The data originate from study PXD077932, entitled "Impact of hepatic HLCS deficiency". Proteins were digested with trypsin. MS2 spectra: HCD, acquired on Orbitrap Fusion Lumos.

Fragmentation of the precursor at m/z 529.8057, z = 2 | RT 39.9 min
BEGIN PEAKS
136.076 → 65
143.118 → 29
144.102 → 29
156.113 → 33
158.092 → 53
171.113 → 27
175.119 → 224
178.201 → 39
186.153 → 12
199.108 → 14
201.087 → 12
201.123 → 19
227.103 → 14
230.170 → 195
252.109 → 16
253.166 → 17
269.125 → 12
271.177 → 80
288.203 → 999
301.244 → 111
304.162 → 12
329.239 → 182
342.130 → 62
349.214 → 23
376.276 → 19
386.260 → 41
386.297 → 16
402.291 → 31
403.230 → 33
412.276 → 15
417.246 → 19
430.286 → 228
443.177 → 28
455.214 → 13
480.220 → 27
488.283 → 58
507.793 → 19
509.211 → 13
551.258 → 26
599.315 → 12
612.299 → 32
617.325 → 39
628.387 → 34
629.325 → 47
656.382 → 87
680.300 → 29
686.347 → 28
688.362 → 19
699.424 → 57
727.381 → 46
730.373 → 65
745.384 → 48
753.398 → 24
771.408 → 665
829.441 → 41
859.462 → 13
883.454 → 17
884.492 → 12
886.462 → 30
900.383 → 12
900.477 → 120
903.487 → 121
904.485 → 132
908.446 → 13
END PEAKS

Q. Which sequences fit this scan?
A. [+229.1629]-VTPEDLR (confidence 0.95)

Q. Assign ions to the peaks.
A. 158.092 -> y1-NH3; 171.113 -> int. TP-CO; 175.119 -> y1; 199.108 -> int. TP; 227.103 -> int. PE; 230.170 -> whole tag; 271.177 -> y2-NH3; 288.203 -> y2; 301.244 -> a1; 329.239 -> b1; 342.130 -> int. PED; 402.291 -> a2; 403.230 -> y3; 412.276 -> b2-H2O; 430.286 -> b2; 443.177 -> int. TPED; 455.214 -> int. PEDL; 612.299 -> y5-NH3; 628.387 -> a4; 629.325 -> y5; 656.382 -> b4; 730.373 -> y6; 753.398 -> b5-H2O; 771.408 -> b5; 884.492 -> b6